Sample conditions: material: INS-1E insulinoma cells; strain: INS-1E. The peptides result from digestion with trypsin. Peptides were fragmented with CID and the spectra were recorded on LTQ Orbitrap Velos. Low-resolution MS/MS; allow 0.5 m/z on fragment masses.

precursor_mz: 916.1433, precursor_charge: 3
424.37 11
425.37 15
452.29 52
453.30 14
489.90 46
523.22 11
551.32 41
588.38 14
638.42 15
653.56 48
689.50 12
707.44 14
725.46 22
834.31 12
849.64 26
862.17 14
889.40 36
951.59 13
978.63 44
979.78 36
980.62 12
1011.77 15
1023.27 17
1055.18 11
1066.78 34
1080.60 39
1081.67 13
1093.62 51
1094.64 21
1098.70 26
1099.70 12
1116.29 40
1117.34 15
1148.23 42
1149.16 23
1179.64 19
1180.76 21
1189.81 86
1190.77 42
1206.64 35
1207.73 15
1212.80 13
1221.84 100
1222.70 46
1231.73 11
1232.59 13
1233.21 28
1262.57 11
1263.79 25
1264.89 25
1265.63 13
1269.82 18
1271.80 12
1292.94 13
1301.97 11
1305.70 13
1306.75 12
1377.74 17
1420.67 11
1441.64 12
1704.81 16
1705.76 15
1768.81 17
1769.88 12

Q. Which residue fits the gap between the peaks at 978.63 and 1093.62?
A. It works out to 114.99, which fits aspartate (D) (residue mass 115.03).

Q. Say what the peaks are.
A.
ion	m/z
y5	849.64
y5(2+)	425.37
y6	978.63
y6(2+)	489.90
y7	1093.62
y8	1206.64
y9	1305.70
y9(2+)	653.56
y10	1420.67
y12(2+)	834.31
y15(2+)	1011.77
y16(2+)	1055.18
y17(2+)	1098.70
y18(2+)	1148.23
b1	452.29
b2	551.32
b3	638.42
b4	725.46
b6	951.59
b7	1080.60
b8	1179.64
b10	1441.64
b13	1768.81
b4-H2O	707.44
a1	424.37
b1+i	453.30
b7+i	1081.67
y7+i	1094.64
y8+i	1207.73
y9+i	1306.75
b13+i	1769.88

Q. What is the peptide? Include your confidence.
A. [+304.2054]-FVSSPEEVM[+15.9949]DVIDEGK[+304.2054]ANR
Match probability: 0.99

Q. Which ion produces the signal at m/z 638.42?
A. m/z 638.42 is b3: the first 3 residues (FVS), charge 1+.

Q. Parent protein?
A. Kinesin heavy chain isoform 5C (Kif5c, P56536, Rattus norvegicus), residues 173 to 191.

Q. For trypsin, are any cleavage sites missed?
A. The peptide has 1, after K16.

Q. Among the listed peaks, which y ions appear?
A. y5, y6, y7, y8, y9, y10, y12, y15, y16, y17 and y18.